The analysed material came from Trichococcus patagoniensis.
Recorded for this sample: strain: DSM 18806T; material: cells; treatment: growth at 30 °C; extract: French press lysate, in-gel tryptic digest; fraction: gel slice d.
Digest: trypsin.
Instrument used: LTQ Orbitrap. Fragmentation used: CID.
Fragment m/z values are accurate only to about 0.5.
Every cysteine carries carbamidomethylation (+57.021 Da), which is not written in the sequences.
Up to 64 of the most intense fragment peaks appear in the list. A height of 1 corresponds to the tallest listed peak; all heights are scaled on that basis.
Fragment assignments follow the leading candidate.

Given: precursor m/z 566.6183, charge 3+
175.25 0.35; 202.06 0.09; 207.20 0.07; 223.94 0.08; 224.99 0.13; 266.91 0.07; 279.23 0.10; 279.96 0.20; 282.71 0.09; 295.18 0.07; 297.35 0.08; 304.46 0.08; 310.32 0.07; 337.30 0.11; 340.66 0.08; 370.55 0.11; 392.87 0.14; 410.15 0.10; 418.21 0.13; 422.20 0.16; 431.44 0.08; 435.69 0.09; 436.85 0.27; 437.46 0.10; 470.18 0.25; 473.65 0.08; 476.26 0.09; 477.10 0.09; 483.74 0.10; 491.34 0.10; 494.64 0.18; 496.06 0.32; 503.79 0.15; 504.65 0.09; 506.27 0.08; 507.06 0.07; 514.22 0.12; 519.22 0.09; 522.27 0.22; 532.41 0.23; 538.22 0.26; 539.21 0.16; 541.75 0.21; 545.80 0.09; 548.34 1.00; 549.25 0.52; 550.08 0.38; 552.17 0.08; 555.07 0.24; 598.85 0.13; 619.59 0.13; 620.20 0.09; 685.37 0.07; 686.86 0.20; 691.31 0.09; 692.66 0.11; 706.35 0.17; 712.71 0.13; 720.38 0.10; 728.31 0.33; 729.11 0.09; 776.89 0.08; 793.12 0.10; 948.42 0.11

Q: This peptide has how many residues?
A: 13 residues in total.

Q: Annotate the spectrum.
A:
- 266.91: y4^2
- 310.32: y5^2
- 410.15: b6^2
- 431.44: y7-18^2
- 483.74: b7^2
- 514.22: y4-18
- 532.41: y4
- 691.31: b5
- 712.71: b11^2
- 728.31: y11^2

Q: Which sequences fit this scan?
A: NQERYQFLSWAQK
Probability correct: 0.95

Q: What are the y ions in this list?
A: y4, y5 and y11.

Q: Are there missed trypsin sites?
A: 1 left uncut: after R4.